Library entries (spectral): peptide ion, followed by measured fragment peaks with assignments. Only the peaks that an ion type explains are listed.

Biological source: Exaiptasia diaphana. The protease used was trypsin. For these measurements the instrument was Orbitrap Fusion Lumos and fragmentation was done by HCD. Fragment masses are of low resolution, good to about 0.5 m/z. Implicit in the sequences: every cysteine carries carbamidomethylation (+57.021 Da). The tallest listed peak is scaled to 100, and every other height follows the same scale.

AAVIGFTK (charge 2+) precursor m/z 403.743
(115.12, 7) "a2",
(120.14, 18) "imm F",
(129.12, 22) "y1-18",
(143.11, 100) "b2",
(147.12, 21) "y1",
(242.17, 6) "b3",
(248.13, 6) "y2",
(452.27, 10) "y4",
(453.23, 4) "y4 iso1",
(565.28, 9) "y5",
(664.33, 6) "y6"
Confidence: very likely